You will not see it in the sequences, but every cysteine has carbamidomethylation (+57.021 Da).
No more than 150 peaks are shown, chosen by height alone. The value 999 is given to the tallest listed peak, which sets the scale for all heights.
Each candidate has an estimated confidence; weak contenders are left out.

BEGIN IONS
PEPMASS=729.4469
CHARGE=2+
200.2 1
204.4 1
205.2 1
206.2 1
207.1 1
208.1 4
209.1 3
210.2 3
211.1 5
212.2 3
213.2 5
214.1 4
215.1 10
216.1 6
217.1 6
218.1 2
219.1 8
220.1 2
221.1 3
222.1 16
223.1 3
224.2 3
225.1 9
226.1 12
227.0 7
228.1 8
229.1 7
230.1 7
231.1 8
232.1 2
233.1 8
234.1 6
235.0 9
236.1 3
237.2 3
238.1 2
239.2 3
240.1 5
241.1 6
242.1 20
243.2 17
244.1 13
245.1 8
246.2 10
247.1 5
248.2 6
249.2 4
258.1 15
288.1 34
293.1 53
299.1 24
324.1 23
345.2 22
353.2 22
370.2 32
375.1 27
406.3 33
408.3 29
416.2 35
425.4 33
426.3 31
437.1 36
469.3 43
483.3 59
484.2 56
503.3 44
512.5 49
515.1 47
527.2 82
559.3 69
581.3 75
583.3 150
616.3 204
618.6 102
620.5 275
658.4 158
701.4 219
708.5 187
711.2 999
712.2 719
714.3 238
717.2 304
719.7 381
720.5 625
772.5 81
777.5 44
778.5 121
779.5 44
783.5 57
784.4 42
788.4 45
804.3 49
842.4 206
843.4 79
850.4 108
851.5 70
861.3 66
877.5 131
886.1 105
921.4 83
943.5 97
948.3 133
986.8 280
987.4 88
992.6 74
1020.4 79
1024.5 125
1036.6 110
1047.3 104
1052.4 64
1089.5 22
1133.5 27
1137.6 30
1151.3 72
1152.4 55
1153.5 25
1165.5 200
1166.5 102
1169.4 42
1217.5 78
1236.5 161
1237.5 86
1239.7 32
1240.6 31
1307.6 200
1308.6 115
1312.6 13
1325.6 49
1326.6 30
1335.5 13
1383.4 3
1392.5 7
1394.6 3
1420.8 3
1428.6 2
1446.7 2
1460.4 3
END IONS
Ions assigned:
293.1 → y3 +AAK(+4)
406.3 → y4 +I
616.3 → y6 +PL
778.5 → y7 +R(+6)
877.5 → y8 +V
1024.5 → y9 +F
1239.7 → y11 +SQ
620.5 → y11^2+
581.3 → b5
842.4 → b7 +VR(+6)
1052.4 → b9 +PL
1165.5 → b10 +I
583.3 → b10^2+
1236.5 → b11 +A
1307.6 → b12 +A
288.1 → b3-H2O
416.2 → b4-H2O
921.4 → b8-H2O
1137.6 → a10
720.5 → p-H2O^2+
779.5 → y7 isotope
843.4 → b7 isotope
1166.5 → b10 isotope
1237.5 → b11 isotope
1240.6 → y11 isotope
1308.6 → b12 isotope
Interpretation: AFSQFVR(+6)PLIAAK(+4), probability 0.99
Modifications: a heavy SILAC label on R7 and a SILAC label on K13; Elemental formula: C63[13C]6H106[2H]4N18O16; Monoisotopic mass: 1456.8800 Da; Explained intensity: 34%; Backbone bonds with an ion: 9 of 12; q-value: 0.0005; Order not fixed by the main ion series: A1-F2, S3-Q4, P8-L9

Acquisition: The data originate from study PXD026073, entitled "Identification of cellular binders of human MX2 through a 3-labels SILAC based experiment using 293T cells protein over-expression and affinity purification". The sample was taken from Homo sapiens. The sample: strain: 293T; material: cell lysate; extract: streptavidin affinity purification. Proteolytic enzyme: trypsin. Acquisition was done on LTQ Orbitrap Velos. Fragments were measured at unit resolution, so match them within 0.5 m/z.